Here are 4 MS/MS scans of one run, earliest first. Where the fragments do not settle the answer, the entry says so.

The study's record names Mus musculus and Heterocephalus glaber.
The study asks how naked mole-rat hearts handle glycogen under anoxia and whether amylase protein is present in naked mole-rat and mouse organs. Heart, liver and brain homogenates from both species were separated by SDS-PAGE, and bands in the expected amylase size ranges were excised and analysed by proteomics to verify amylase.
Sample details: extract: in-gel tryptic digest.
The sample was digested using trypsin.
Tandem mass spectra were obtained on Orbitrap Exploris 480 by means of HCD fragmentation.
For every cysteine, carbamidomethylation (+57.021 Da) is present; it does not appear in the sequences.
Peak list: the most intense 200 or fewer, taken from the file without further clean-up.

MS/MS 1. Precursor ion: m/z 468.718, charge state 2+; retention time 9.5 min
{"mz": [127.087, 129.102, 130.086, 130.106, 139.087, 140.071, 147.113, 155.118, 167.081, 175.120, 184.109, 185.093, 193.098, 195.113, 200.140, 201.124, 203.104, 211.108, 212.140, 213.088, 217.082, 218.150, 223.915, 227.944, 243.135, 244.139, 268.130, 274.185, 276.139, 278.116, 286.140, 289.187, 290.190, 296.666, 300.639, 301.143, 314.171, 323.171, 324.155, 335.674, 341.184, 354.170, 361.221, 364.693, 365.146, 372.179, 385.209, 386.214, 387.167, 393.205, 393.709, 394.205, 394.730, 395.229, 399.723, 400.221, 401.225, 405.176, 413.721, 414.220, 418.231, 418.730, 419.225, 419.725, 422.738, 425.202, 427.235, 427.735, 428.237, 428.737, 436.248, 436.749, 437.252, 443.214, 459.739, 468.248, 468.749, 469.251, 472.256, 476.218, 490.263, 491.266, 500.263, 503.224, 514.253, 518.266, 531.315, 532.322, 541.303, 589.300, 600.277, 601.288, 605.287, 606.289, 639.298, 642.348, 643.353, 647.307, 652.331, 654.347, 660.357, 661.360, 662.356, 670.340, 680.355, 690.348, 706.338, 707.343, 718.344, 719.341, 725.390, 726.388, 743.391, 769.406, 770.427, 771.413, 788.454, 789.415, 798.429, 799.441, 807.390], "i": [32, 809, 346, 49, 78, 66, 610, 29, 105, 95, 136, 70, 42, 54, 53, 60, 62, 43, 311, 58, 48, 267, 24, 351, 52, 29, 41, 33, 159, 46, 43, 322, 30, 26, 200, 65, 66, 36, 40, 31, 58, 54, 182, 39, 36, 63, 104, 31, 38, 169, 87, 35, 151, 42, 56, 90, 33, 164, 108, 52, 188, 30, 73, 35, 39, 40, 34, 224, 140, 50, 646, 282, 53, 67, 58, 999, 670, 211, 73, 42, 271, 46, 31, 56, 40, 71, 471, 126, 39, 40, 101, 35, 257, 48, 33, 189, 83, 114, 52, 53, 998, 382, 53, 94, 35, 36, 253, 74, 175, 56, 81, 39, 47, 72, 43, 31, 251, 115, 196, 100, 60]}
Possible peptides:
1. ETTDESVR - 0.90
Explained intensity: 10%
Bond coverage: 7 of 7
Fragment annotation: y1 175.120, a2 203.104, b2-H2O 213.088, y2 274.185, y3 361.221, y4-H2O 472.256, y4 490.263, y4 isotope 491.266, y5 605.287, y5 isotope 606.289, y6 706.338, y6 isotope 707.343, y7 807.390
Further peaks fit a co-eluting peptide: M(ox)KELEAAK [z=2] - y1 147.113, y2 218.150, b2 276.139, y3 289.187, y4 418.231, b4 518.266, y5 531.315, b5 647.307, y6 660.357, b6 718.344, y7 788.454

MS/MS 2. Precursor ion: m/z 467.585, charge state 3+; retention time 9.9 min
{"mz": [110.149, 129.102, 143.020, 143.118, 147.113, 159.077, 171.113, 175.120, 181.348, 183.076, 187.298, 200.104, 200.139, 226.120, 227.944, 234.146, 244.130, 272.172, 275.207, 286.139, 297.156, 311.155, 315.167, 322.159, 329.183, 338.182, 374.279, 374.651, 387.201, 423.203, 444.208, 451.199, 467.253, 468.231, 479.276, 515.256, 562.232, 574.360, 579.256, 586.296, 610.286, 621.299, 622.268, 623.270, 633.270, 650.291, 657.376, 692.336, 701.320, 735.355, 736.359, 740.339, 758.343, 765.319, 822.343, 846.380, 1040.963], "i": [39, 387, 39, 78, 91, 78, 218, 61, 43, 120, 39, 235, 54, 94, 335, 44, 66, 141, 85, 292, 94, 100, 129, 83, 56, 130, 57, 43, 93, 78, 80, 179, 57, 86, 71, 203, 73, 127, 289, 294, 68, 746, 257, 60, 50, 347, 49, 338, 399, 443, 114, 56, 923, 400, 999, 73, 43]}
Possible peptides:
1. AKDEPSAQAEVKK - 0.90
Explained intensity: 12%
Bond coverage: 7 of 12
Fragment annotation: y1-H2O 129.102, y1 147.113, b2 200.139, y2 275.207, b3-H2O 297.156, b3 315.167, y3 374.279, b4 444.208, y9++ 479.276, y5 574.360, b6-H2O 610.286
Further peaks fit a co-eluting peptide: LGDAQEM(ox)R [z=2] - b2 171.113, y1 175.120, b3 286.139, y3 451.199, y4 579.256, y5 650.291, y6 765.319, y7 822.343

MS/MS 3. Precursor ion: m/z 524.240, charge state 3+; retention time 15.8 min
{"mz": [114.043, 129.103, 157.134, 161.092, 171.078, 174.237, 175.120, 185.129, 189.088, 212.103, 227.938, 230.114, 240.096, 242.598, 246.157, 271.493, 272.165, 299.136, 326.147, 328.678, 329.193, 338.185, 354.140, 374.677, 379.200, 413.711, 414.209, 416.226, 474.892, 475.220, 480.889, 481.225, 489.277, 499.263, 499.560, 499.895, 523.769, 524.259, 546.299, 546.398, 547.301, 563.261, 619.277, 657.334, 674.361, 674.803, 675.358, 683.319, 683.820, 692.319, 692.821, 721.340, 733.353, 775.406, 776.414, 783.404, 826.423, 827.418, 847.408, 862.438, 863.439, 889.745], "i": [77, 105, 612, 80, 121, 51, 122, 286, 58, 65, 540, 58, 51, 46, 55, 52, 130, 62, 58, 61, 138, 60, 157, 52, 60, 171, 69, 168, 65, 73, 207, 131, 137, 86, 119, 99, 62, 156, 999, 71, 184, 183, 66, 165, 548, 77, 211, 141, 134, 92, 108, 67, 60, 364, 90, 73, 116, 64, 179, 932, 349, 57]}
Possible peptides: unknown
Part of the spectrum fits: ALSTQGGSVAR [z=2] - y1 175.120, b2 185.129, y2 246.157, y5 489.277, y6 546.299, y7 674.361, y8 775.406, y9 862.438

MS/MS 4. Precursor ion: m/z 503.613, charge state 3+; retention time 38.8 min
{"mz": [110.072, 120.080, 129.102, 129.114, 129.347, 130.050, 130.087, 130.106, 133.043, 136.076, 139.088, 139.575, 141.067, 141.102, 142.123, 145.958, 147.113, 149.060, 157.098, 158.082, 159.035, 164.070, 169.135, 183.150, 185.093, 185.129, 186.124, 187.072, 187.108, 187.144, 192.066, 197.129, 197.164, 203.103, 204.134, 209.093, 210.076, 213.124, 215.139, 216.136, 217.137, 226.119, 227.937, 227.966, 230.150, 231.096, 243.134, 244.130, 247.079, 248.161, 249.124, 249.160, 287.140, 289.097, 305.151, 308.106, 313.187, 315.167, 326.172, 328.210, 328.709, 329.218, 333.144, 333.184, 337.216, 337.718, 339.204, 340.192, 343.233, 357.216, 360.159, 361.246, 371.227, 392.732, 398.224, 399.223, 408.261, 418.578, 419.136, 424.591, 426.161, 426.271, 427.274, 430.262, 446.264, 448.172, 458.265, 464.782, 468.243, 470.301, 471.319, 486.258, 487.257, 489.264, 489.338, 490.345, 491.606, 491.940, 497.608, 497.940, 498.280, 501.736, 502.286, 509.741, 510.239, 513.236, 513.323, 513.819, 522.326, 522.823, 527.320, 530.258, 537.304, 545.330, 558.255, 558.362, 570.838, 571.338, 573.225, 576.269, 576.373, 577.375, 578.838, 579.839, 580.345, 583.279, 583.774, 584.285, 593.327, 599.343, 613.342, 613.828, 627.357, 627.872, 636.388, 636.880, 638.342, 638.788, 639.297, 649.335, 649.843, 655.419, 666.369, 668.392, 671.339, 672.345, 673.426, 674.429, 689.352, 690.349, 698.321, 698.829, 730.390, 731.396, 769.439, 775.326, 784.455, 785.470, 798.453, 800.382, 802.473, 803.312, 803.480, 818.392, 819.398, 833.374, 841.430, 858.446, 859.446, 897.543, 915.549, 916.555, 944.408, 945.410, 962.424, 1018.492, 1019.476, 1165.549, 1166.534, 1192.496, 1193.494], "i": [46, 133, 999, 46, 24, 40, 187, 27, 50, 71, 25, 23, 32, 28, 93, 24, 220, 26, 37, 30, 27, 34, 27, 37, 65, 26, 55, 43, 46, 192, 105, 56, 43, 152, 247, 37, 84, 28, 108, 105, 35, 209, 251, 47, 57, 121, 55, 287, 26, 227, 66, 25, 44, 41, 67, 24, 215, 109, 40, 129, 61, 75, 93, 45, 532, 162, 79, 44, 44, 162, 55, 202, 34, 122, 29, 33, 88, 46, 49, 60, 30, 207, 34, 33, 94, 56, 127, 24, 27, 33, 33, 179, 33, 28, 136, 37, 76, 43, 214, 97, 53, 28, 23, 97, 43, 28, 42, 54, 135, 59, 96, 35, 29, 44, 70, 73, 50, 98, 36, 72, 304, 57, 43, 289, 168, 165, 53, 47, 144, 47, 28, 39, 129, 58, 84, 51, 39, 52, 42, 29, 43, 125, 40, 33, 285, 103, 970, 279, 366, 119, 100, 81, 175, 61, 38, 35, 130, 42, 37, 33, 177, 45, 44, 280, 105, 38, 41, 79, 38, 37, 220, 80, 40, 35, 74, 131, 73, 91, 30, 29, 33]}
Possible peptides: none found